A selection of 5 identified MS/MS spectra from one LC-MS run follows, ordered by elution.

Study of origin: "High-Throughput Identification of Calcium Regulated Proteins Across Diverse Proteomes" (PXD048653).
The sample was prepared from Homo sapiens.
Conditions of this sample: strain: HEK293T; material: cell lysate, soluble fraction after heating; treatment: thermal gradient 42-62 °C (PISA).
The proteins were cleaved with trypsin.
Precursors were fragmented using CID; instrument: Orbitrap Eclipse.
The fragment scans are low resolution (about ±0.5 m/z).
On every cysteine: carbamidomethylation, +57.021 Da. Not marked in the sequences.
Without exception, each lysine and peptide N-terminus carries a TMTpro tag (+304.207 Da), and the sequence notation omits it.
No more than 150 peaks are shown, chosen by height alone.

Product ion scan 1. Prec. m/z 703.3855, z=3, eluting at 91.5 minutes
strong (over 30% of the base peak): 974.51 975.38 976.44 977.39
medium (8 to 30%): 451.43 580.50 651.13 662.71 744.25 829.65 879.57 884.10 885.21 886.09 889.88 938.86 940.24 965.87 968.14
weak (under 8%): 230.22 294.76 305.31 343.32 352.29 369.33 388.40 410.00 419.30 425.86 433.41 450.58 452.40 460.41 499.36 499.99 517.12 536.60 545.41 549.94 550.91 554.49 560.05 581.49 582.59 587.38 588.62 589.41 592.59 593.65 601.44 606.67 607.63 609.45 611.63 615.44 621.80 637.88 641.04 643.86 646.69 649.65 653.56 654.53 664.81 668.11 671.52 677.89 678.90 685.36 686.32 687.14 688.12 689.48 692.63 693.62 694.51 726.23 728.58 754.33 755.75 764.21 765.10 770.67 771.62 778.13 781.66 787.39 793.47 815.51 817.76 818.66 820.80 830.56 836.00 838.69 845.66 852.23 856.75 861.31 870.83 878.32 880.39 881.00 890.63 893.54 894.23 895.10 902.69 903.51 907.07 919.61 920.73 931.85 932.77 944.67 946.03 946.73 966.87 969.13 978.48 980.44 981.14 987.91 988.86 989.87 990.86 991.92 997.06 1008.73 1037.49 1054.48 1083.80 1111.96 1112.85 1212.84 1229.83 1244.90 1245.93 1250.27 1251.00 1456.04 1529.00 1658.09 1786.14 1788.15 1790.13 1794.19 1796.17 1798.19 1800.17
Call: NYAGAYREWLEK
Certainty: 90%
Other candidates: none
Bond coverage: 10 of 11
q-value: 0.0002
Protein match: Thiosulfate:glutathione sulfurtransferase (TSTD1, Q8NFU3)
Residues: 102-113
Order not fixed by the main ion series: G4-A5
Labelled peaks: {"451.43": "y1", "580.50": "y2", "693.62": "y3", "879.57": "y4", "1008.73": "y5", "728.58": "y9²⁺", "764.21": "y10²⁺", "845.66": "y11²⁺", "419.30": "b1", "653.56": "b3", "781.66": "b5", "944.67": "b6", "550.91": "b7²⁺", "615.44": "b8²⁺", "829.65": "b11²⁺", "452.40": "y1 isotope", "581.49": "y2 isotope", "654.53": "b3 isotope", "880.39": "y4 isotope"}

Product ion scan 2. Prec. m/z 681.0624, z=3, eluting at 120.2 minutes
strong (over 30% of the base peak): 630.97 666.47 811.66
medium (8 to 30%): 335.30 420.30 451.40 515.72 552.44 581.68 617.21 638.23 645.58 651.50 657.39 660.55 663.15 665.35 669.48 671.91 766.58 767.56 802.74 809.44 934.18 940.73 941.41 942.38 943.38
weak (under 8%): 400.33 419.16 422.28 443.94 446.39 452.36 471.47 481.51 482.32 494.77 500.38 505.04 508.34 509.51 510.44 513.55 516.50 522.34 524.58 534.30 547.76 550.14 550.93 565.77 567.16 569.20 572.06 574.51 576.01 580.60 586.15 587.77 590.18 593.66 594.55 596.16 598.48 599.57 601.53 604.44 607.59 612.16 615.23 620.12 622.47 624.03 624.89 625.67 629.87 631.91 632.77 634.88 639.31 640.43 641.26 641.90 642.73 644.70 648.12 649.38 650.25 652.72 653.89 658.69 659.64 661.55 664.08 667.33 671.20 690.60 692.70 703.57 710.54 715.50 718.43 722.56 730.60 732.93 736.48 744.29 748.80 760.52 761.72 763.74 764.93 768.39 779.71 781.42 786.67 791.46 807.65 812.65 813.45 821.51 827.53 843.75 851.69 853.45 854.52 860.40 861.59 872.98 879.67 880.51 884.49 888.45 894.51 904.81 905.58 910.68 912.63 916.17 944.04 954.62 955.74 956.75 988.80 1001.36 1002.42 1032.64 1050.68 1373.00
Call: DPGIVGLLTSDRLPAGR
Certainty: 99%
Other candidates: none
Bond coverage: 3 of 16
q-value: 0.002
Protein match: N-acetylglucosamine-6-phosphate deacetylase (AMDHD2, Q9Y303)
Residues: 244-260
Order not fixed by the main ion series: P2-D11, R12-G16
Labelled peaks: {"669.48": "y6", "335.30": "y6²⁺", "811.66": "y16²⁺", "420.30": "b1", "934.18": "b16²⁺", "651.50": "y6-H2O", "766.58": "y7-H2O", "802.74": "y16-H2O²⁺"}

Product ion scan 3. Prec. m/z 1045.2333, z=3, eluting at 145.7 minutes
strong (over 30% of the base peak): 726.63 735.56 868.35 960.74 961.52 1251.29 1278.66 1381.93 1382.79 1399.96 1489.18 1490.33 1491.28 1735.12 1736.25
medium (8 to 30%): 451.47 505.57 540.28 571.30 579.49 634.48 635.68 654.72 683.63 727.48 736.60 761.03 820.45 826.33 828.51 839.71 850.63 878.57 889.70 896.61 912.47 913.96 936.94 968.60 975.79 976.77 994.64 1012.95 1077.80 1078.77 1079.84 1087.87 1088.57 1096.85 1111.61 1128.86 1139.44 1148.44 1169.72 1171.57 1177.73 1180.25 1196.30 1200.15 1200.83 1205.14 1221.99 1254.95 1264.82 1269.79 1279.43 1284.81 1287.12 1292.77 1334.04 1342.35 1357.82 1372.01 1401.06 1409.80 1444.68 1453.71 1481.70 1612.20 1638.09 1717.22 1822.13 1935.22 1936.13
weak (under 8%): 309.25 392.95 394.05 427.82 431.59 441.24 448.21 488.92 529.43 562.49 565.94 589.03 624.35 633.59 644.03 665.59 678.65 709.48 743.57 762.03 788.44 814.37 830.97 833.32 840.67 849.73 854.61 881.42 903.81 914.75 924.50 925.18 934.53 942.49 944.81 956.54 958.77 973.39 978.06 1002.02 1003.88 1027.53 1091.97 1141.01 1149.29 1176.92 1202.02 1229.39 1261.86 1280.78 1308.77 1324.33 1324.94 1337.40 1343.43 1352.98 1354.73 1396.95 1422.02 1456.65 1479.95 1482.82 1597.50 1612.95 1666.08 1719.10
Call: SLETPQPAASLPDNTMVTHLFQK
Certainty: 99%
Other candidates: none
Bond coverage: 17 of 22
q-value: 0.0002
Protein match: Serine/threonine-protein phosphatase 6 regulatory subunit 2 (PPP6R2, O75170)
Residues: 427-449
Order not fixed by the main ion series: P5-Q6, P7-A8, S10-L11, D13-T15
Labelled peaks: {"451.47": "y1", "579.49": "y2", "726.63": "y3", "839.71": "y4", "976.77": "y5", "1077.80": "y6", "1176.92": "y7", "589.03": "y7²⁺", "654.72": "y8²⁺", "1638.09": "y11", "1735.12": "y12", "868.35": "y12²⁺", "1935.22": "y14", "1003.88": "y15²⁺", "1087.87": "y17²⁺", "1372.01": "y22²⁺", "505.57": "b2", "634.48": "b3", "735.56": "b4", "960.74": "b6", "1128.86": "b8", "1399.96": "b11", "1148.44": "b19²⁺", "1278.66": "b21²⁺", "1342.35": "b22²⁺", "562.49": "y2-NH3", "958.77": "y5-H2O", "1078.77": "y17-H2O²⁺", "1381.93": "b11-H2O", "1479.95": "b12-NH3", "854.61": "b14-H2O²⁺", "1139.44": "b19-H2O²⁺", "727.48": "y3 isotope", "736.60": "b4 isotope", "840.67": "y4 isotope", "1401.06": "b11 isotope", "1736.25": "y12 isotope", "1936.13": "y14 isotope"}

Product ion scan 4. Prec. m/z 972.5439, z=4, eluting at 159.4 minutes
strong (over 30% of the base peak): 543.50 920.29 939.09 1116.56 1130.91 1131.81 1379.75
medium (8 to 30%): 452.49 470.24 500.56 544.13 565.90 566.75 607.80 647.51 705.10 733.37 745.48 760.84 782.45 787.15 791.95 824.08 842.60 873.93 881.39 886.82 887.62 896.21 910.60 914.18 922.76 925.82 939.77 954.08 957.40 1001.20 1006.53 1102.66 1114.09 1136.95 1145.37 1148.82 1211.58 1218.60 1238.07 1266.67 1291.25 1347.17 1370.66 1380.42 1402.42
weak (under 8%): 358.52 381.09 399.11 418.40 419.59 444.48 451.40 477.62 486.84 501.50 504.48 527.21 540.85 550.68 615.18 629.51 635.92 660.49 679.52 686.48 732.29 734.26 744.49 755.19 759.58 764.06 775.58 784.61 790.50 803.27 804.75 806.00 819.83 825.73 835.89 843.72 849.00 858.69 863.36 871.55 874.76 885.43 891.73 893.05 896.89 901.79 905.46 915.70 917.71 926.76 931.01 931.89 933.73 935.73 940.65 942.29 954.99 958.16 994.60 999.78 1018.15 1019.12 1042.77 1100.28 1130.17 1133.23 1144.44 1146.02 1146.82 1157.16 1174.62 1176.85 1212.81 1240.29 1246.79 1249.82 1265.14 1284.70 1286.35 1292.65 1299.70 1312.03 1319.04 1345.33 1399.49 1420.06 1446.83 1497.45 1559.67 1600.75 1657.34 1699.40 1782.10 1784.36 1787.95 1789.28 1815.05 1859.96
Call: LTAGLGSLIPEGDAGPDAAGPDAAGPLLPGRPQVK
Certainty: 99%
Other candidates: none
Bond coverage: 14 of 34
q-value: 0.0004
Protein match: Carboxypeptidase D (CPD, O75976)
Residues: 99-133
Order not fixed by the main ion series: T2-G4, L5-I9, P10-E11, A14-G15, P16-A19, P21-A24, P26-L28, P29-R31, P32-V34
Labelled peaks: {"451.40": "y1", "775.58": "y4", "543.50": "y7²⁺", "705.10": "y10²⁺", "733.37": "y11²⁺", "910.60": "y15²⁺", "939.09": "y16²⁺", "1116.56": "y20²⁺", "787.15": "y22³⁺", "1238.07": "y23²⁺", "1266.67": "y24²⁺", "920.29": "y26³⁺", "418.40": "b1", "647.51": "b4", "1130.91": "b9", "565.90": "b9²⁺", "1006.53": "b19²⁺", "1211.58": "b24²⁺", "1001.20": "y18-H2O²⁺", "1102.66": "a9", "1131.81": "b9 isotope"}

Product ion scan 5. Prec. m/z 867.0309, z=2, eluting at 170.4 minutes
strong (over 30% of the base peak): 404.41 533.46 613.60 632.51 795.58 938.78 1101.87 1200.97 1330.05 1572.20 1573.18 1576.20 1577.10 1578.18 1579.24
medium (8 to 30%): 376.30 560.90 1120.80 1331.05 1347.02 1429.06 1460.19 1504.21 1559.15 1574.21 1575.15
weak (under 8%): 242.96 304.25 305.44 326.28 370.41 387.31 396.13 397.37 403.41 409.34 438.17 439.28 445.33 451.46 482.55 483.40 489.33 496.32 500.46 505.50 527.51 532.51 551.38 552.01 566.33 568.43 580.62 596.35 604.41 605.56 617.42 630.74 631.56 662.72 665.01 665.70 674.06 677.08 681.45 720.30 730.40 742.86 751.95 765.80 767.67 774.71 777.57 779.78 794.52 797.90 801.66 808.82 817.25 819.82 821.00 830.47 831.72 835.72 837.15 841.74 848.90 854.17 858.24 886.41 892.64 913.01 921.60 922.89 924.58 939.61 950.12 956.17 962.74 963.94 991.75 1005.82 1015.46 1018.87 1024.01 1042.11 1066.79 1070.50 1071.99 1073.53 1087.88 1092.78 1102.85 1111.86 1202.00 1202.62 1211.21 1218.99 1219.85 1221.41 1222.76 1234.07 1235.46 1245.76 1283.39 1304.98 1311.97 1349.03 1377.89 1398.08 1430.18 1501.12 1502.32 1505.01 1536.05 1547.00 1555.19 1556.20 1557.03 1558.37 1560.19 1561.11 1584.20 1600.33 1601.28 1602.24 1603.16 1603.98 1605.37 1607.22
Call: VEVYPVELLLVR
Certainty: 99%
Other candidates: none
Bond coverage: 11 of 11
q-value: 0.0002
Protein match: Ubiquitin carboxyl-terminal hydrolase 11 (USP11, P51784)
Residues: 192-203
Order not fixed by the main ion series: none
Labelled peaks: {"500.46": "y4", "613.60": "y5", "841.74": "y7", "938.78": "y8", "1101.87": "y9", "1200.97": "y10", "1330.05": "y11", "665.70": "y11²⁺", "404.41": "b1", "533.46": "b2", "632.51": "b3", "795.58": "b4", "892.64": "b5", "991.75": "b6", "1120.80": "b7", "1347.02": "b9", "1460.19": "b10", "1559.15": "b11", "370.41": "y3-NH3", "482.55": "y4-H2O", "1311.97": "y11-H2O", "777.57": "b4-H2O", "376.30": "a1", "505.50": "a2", "767.67": "a4", "1092.78": "a7", "858.24": "prec-H2O²⁺", "483.40": "y4-H2O isotope", "939.61": "y8 isotope", "1202.00": "y10 isotope", "1331.05": "y11 isotope", "1560.19": "b11 isotope"}